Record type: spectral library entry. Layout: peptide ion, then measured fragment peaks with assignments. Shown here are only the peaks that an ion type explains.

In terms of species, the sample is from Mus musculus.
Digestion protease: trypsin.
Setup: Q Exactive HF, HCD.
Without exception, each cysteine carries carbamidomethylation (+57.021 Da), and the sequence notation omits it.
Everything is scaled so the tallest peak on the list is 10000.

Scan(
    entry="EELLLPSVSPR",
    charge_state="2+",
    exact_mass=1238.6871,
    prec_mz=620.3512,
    data={642.357: (10000, "y6"), 372.177: (2393, "b3"), 755.440: (2366, "y7"), 259.093: (1926, "b2"), 354.166: (1611, "b3-H2O"), 199.181: (1443, "int LL-CO"), 868.526: (1407, "y8"), 227.175: (1167, "int LL"), 175.119: (905, "y1"), 485.261: (818, "b4"), 981.611: (670, "y9"), 231.098: (641, "a2"), 243.134: (632, "int EL"), 467.251: (606, "b4-H2O"), 321.682: (465, "y6²⁺"), 545.304: (426, "y5"), 215.139: (423, "int EL-CO"), 102.055: (413, "a1"), 241.082: (397, "b2-H2O"), 356.218: (324, "int ELL"), 457.265: (317, "a4"), 359.204: (276, "y3"), 624.346: (263, "y6-H2O"), 272.173: (229, "y2"), 211.144: (220, "int LP"), 625.332: (212, "y6-NH3"), 255.145: (211, "y2-NH3"), 185.092: (205, "int PS"), 183.149: (160, "int LP-CO")}
)
Certainty: 0.99

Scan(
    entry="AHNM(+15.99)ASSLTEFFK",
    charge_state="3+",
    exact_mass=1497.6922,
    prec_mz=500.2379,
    data={120.081: (10000, "immonium F"), 671.340: (4159, "y5"), 110.072: (3480, "immonium H"), 129.102: (3219, "y1-H2O"), 147.113: (3033, "y1"), 470.182: (2637, "b4"), 441.250: (2372, "y3"), 294.182: (2298, "y2"), 209.104: (1838, "b2"), 235.595: (1838, "b4²⁺"), 323.147: (1722, "b3"), 541.219: (1607, "b5"), 130.086: (1409, "y1-NH3"), 570.293: (1401, "y4"), 378.166: (1199, "int TEF"), 697.272: (1129, "b7-H2O"), 871.458: (1098, "y7"), 102.055: (887, "immonium E"), 784.424: (795, "y6"), 552.283: (541, "y4-H2O"), 314.629: (494, "b6²⁺"), 853.440: (474, "y7-H2O"), 491.254: (474, "int LTEF"), 610.241: (447, "b6-H2O"), 715.284: (415, "b7"), 513.224: (389, "a5")}
)
Certainty: 0.99

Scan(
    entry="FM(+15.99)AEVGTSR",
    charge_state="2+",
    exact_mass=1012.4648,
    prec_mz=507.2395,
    data={719.368: (10000, "y7"), 120.081: (5083, "immonium F"), 175.119: (3525, "y1"), 519.288: (2983, "y5"), 648.331: (2932, "y6"), 420.220: (2433, "y4"), 295.111: (1929, "b2"), 475.240: (1661, "p-CH4SO²⁺"), 102.055: (1659, "immonium E"), 231.113: (1639, "b2-CH4SO"), 366.148: (798, "b3"), 357.177: (705, "int AEVG"), 802.404: (634, "y8-CH4SO"), 240.134: (539, "int VGT-H2O"), 866.398: (539, "y8"), 258.144: (478, "int VGT"), 630.321: (425, "y6-H2O"), 158.092: (424, "y1-NH3")}
)
Certainty: 0.99